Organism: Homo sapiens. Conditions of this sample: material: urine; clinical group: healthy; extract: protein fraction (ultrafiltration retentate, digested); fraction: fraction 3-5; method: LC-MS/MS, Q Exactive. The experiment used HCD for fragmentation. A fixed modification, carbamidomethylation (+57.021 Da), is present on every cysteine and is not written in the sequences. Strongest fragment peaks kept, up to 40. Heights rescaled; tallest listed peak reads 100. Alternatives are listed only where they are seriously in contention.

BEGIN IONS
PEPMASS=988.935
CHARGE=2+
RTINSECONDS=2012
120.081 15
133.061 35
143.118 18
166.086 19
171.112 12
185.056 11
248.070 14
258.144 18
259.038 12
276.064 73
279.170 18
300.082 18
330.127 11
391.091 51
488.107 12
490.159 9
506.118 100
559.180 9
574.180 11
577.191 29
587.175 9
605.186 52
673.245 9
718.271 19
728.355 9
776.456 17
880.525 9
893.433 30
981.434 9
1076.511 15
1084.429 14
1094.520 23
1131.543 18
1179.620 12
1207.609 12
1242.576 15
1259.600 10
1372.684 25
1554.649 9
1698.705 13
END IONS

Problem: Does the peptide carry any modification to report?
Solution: No modifications to list.

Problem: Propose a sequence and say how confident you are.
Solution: DCDDVLQTHPSGTQSGIF (confident)

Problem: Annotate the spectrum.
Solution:
120.081 → imm(F)
143.118 → int(GI-CO)
166.086 → y1
171.112 → int(GI)
248.070 → a2
258.144 → int(SGI)
276.064 → b2
279.170 → y2
330.127 → int(DDV)
391.091 → b3
488.107 → b4-H2O
490.159 → int(CDDV)
506.118 → b4
577.191 → a5
587.175 → b5-H2O
605.186 → b5
718.271 → b6
893.433 → y9
1084.429 → b9
1131.543 → y11
1242.576 → y12-NH3
1259.600 → y12
1372.684 → y13
1554.649 → b14
1698.705 → b16

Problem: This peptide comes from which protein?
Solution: Fibrinogen alpha chain (FGA, P02671), residues 631 to 648.

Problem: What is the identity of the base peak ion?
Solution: Assignment for m/z 506.118: b4, i.e. the first 4 residues (DCDD), charge 1+.

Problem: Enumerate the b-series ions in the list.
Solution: b2, b3, b4, b5, b6, b9, b14 and b16.

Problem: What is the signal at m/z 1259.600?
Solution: The annotation at m/z 1259.600 is y12, which stands for the last 12 residues (QTHPSGTQSGIF), charge 1+.